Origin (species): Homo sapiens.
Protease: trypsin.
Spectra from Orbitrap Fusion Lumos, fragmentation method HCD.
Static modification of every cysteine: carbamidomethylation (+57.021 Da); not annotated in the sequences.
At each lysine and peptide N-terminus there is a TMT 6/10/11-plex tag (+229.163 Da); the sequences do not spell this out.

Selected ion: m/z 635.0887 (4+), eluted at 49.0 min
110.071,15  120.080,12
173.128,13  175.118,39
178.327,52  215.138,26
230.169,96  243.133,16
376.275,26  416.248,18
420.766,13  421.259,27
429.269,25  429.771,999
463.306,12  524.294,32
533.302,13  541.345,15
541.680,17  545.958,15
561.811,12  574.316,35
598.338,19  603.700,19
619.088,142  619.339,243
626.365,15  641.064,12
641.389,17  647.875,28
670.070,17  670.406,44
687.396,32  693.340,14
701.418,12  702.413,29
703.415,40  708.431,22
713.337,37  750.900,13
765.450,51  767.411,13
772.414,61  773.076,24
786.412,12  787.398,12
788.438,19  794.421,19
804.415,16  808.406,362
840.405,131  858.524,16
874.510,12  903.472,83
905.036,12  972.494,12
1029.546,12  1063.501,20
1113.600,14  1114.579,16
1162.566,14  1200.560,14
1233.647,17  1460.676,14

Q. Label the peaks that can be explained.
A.
175.118 y1 +R
858.524 y5
429.771 y5(2+)
416.248 b1 +W
574.316 b3 +GT
687.396 b4 +L
788.438 b5 +T
903.472 b6 +D
1063.501 b7 +C
1162.566 b8 +V
840.405 b12(2+)
420.766 y5-18(2+)
421.259 y5-17(2+)
619.088 prec-64(4+)
215.138 int TL
230.169 tag ion
619.339 prec-64(4+) isotope

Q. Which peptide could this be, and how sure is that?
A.
1. WGTLTDCVVM[Oxidation]RDPQTKR [99%]

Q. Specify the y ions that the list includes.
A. y1 and y5.